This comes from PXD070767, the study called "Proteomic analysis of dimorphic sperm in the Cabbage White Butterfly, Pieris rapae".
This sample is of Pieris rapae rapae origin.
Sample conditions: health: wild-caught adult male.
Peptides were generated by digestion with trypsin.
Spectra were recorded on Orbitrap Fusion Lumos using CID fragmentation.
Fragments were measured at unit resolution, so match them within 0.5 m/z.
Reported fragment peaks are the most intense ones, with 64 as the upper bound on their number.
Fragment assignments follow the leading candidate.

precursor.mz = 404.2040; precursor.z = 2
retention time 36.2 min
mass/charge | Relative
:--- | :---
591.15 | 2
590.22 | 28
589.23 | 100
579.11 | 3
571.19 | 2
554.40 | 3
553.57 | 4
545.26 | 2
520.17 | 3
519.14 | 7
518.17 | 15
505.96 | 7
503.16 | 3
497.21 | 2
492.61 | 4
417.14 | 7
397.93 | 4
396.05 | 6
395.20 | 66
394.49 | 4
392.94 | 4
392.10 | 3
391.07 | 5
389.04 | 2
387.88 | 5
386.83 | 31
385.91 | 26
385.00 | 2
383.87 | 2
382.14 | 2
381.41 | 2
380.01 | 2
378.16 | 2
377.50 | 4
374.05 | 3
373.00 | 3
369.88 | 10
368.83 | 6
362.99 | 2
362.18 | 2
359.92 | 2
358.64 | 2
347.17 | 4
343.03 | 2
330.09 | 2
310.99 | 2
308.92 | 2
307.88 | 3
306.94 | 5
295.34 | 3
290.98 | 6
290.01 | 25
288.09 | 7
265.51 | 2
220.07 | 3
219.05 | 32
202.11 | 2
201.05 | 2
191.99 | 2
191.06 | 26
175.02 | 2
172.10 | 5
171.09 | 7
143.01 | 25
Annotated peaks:
| m/z | ion |
|---|---|
| 175.02 | y1 |
| 191.06 | a2 |
| 201.05 | b2-H2O |
| 219.05 | b2 |
| 288.09 | y2 |
| 290.01 | b3 |
| 391.07 | b4 |
| 395.20 | prec-H2O^2 |
| 417.14 | y3 |
| 518.17 | y4 |
| 519.14 | y4 iso1 |
| 589.23 | y5 |
| 590.22 | y5 iso1 |
Top candidate: SMATEIR [98%]
Modifications: none | Theoretical neutral mass: 806.3956 Da | Precursor mass error: -2.7 ppm | Intensity explained: 57% | Backbone bonds with an ion: 5 of 6 | Measured neutral mass: 806.393 Da | Order not fixed by the main ion series: S1-M2